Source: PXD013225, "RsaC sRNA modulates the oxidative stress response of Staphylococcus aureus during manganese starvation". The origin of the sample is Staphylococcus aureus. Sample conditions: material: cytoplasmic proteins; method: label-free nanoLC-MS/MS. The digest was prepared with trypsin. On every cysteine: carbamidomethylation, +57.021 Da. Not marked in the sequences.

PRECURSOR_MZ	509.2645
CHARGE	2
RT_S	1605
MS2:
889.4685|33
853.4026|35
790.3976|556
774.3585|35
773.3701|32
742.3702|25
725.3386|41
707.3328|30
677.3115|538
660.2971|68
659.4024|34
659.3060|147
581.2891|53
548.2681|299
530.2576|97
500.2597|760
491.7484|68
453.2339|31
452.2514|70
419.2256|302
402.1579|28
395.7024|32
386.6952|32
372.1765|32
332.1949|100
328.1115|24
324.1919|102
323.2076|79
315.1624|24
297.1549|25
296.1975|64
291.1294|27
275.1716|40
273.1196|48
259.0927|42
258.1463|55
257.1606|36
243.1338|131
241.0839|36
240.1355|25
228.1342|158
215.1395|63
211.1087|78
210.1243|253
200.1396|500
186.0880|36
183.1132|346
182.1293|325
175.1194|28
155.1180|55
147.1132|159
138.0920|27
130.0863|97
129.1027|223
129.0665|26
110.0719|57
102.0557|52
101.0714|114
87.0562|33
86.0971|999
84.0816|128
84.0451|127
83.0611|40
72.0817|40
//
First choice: QVIEESGQK [0.99]
Elemental formula: C42H72N12O17
Calculated monoisotopic mass: 1016.5138 Da
Mass error: +0.6 ppm
Backbone bonds with an ion: 8 of 8
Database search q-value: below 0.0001
Measured neutral mass: 1016.514 Da
Matched peaks:
y1 +K 147.1132
y2 +Q 275.1716
y3 +G 332.1949
y4 +S 419.2256
y5 +E 548.2681
y6 +E 677.3115
y7 +I 790.3976
y7++ 395.7024
y8 +V 889.4685
b2 +QV 228.1342
y1-H2O 129.1027
y1-NH3 130.0863
y2-H2O 257.1606
y2-NH3 258.1463
y3-NH3 315.1624
y5-H2O 530.2576
y6-H2O 659.3060
y7-NH3 773.3701
y7-H2O++ 386.6952
b2-H2O 210.1243
b2-NH3 211.1087
b3-H2O 323.2076
b3-NH3 324.1919
b4-H2O 452.2514
b4-NH3 453.2339
b5-H2O 581.2891
b8-H2O 853.4026
a1 101.0714
a2 200.1396
p-H2O++ 500.2597
int GQ 186.0880
int IE-CO 215.1395
int EE-H2O 241.0839
int IE 243.1338
int EE 259.0927
int SGQ 273.1196
int IEE 372.1765
Imm-V 72.0817
Imm-E-H2O 84.0451
Imm-K-NH3 84.0816
Imm-L/I 86.0971
Imm-E 102.0557